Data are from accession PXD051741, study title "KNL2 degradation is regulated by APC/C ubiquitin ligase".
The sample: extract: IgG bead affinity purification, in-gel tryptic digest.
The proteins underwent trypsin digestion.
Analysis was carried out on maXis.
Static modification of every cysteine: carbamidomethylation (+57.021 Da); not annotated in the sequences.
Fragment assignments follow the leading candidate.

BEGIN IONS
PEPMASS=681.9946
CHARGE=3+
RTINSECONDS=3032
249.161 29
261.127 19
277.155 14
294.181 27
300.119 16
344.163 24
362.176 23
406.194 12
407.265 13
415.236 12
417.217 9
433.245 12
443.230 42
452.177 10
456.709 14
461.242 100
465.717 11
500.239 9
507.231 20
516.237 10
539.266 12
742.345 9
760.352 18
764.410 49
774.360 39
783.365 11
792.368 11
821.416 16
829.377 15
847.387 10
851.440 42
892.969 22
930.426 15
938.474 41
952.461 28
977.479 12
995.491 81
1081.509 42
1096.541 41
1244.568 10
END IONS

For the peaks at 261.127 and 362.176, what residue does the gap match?
For a gap of 101.049, the match is threonine (T), with residue mass 101.048.

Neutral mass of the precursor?
2042.962 Da, calculated as (m/z − 1.00728) × 3.

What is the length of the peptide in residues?
19 residues.

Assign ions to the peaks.
- 294.181: y2 +FK
- 407.265: y3 +L
- 764.410: y6 +GNW
- 851.440: y7 +S
- 938.474: y8 +S
- 995.491: y9 +G
- 1096.541: y10 +T
- 792.368: y15++
- 261.127: b2 +LM[Oxidation]
- 362.176: b3 +T
- 461.242: b4 +V
- 760.352: b7 +PSD
- 847.387: b8 +S
- 277.155: y2-NH3
- 417.217: y7-H2O++
- 977.479: y9-H2O
- 783.365: y15-H2O++
- 344.163: b3-H2O
- 443.230: b4-H2O
- 742.345: b7-H2O
- 829.377: b8-H2O
- 930.426: b9-H2O
- 433.245: a4
- 300.119: PSD internal

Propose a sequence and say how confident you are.
LM[Oxidation]TVPSDSTTGSSGNWLFK (confident)

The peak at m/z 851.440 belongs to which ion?
Identity of m/z 851.440: y7 - the last 7 residues (SGNWLFK), charge 1+.